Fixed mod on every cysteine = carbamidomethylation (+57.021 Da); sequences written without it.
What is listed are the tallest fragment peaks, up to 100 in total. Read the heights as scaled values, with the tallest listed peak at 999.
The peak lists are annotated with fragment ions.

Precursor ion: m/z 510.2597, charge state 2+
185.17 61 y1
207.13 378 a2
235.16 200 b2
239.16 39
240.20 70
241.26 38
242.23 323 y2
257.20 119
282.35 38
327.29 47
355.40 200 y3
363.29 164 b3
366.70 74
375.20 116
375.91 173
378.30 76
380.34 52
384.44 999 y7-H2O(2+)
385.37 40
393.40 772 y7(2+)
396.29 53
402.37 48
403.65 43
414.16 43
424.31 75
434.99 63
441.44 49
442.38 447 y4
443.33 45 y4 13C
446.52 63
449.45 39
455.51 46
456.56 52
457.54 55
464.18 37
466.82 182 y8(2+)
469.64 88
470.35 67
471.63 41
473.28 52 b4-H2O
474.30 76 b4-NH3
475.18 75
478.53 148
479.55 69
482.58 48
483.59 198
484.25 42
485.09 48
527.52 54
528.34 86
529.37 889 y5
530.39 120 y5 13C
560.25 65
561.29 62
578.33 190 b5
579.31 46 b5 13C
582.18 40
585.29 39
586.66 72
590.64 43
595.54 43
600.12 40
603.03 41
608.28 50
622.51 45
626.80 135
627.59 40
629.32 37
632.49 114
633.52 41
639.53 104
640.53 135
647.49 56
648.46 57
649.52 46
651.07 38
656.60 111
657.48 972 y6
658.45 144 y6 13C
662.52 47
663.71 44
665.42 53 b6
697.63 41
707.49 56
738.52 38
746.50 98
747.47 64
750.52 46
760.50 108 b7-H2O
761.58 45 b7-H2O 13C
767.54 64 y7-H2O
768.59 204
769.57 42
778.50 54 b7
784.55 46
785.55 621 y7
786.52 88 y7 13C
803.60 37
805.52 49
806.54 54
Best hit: SFQQSSLGR[Label:13C(6)15N(4)], probability 0.99
Modifications: a heavy SILAC label on R9
Molecular formula: C36[13C]6H68N10[15N]4O15
Share of listed intensity explained: 60%
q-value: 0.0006
Observed mass: 1018.505 Da

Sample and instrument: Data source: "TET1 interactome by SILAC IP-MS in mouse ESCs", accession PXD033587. Sample from Mus musculus. The study asks whether TET1 has catalytic activity-independent functions at bivalent genes in mouse embryonic stem cells by mapping its protein interactome. FLAG-tagged TET1 immunoprecipitates were compared with empty-vector immunoprecipitates by SILAC, in two label-swapped biological replicates. The peptides result from digestion with trypsin. Fragmentation: CID; instrument: LTQ Orbitrap Velos. Fragment tolerance: 0.5 m/z.